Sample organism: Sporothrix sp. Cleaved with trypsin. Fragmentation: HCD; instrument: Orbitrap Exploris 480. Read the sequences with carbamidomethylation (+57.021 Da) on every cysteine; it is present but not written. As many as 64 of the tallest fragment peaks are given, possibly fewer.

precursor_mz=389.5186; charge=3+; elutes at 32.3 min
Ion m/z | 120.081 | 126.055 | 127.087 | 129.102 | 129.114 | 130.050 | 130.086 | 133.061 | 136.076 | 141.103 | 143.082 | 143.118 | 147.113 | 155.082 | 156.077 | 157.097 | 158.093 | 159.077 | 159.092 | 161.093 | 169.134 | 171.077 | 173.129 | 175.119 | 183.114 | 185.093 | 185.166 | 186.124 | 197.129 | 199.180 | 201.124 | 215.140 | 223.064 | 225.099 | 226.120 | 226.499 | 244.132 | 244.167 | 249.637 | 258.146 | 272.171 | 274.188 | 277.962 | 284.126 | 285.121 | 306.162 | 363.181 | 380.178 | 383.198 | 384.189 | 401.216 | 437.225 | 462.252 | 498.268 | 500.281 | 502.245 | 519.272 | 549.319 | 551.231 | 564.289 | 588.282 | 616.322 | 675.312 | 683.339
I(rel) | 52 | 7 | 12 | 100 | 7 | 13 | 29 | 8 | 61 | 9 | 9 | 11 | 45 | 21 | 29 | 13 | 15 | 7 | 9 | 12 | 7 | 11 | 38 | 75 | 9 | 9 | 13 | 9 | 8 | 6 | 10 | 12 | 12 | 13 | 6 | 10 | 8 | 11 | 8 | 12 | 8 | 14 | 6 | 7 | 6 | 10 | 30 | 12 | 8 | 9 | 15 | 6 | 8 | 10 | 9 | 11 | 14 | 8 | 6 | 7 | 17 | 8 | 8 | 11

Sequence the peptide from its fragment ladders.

Given a precursor m/z of 389.5186 and a charge of 3+, the neutral mass equals 1165.534 Da.

y series | from C-terminus | start H2O + H+ (19.018):
y1 175.119: +156.101 = R
y2 306.162: +131.043 = M
y3 363.181: +57.019 = G
y4 462.252: +99.071 = V
y5 519.272: +57.020 = G
y6 616.322: +97.050 = P
Beyond the last y ion, up to the whole peptide (MH+): 550.22 = a gap, not read here

The steps fix <550.22>PGVGMR, where a mass stands for residues that they leave open.

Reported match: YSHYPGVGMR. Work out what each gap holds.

- YSHY: calculated 550.218, observed 550.22
The peptide's calculated mass is 1165.534 Da.

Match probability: 99%
Fragment matches: 129.114 -> immonium R | 136.076 -> immonium Y | 158.093 -> y1-NH3+ | 175.119 -> y1+ | 306.162 -> y2+ | 363.181 -> y3+ | 462.252 -> y4+ | 502.245 -> y9++ | 519.272 -> y5+ | 551.231 -> b4+ | 616.322 -> y6+